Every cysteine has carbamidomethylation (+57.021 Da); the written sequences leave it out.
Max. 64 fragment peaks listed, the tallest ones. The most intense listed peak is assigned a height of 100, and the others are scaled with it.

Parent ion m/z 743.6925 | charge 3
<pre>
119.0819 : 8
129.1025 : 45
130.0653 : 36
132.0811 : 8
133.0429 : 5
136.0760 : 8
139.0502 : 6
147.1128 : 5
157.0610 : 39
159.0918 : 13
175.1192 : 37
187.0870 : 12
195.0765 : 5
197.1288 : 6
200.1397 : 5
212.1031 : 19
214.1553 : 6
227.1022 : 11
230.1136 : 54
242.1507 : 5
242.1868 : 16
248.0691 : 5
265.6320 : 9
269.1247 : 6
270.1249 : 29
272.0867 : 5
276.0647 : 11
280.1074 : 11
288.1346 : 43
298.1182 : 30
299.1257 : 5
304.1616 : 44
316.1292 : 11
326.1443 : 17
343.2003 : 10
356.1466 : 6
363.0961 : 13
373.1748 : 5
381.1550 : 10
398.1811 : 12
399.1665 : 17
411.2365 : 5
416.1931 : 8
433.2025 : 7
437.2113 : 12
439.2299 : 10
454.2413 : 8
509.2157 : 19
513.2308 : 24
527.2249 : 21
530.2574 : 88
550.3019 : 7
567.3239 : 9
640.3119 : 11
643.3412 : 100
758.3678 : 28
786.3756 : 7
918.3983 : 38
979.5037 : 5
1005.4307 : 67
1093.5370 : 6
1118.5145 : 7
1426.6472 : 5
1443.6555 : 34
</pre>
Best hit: EWTQLKPNNLSCDLPEER
Match confidence: 99%
Could also be: none found
PTMs: only the fixed ones
Elemental formula: C95H149N27O33S
Precursor error: +1.1 ppm
Explained intensity: 74%
Backbone bonds with an ion: 12 of 17
Matched peaks: 175.1192 y1, 304.1616 y2, 433.2025 y3, 530.2574 y4, 265.6320 y4++, 643.3412 y5, 758.3678 y6, 918.3983 y7, 1005.4307 y8, 1118.5145 y9, 1443.6555 y12, 786.3756 y13++, 316.1292 b2, 513.2308 y4-NH3, 298.1182 b2-H2O, 399.1665 b3-H2O, 527.2249 b4-H2O, 640.3119 b5-H2O, 979.5037 b8-H2O, 1093.5370 b9-H2O, 288.1346 a2, 212.1031 int PN, 214.1553 int QL-CO, 227.1022 int PE, 230.1136 int TQ, 242.1507 int QL, 242.1868 int LK, 248.0691 int SC, 276.0647 int CD, 326.1443 int PNN, 343.2003 int TQL, 356.1466 int PEE, 363.0961 int SCD, 398.1811 int WTQ-H2O, 416.1931 int WTQ, 439.2299 int PNNL, 454.2413 int KPNN, 133.0429 imm. C(cam), 159.0918 imm. W

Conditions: Conditions of this sample: run type: standard. The method of fragmentation was HCD. Source: synthetic peptides.